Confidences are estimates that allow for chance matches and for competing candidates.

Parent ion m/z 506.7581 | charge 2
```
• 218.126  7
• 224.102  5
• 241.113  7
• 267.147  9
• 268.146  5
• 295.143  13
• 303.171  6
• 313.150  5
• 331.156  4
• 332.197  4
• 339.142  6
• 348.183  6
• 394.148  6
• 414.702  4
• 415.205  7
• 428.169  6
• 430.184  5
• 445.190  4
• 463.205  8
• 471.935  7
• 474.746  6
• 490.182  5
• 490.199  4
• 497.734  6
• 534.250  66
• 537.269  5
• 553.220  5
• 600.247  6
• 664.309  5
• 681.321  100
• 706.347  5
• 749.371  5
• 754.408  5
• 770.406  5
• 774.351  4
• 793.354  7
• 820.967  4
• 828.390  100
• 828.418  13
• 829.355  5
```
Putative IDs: {"ALFFADSNK": "99%"}
Modifications: none; Formula: C47H69N11O14; Precursor mass error: -0.9 ppm; Intensity explained: 64%; Cleavages seen: 4 of 8; Order taken from the database: A1-L2, A5-D6, S7-K9
Labelled peaks: {"267.147": "internal FF-CO", "295.143": "internal FF", "331.156": "y3-NH3", "332.197": "b3", "348.183": "y3", "414.702": "y7++", "534.250": "y5", "681.321": "y6", "828.390": "y7"}

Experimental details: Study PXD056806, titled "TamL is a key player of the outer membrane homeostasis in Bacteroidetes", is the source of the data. The sample was sourced from Flavobacterium johnsoniae. Sample conditions: medium: CYE medium. Protease: trypsin. The instrument in this experiment was timsTOF Pro.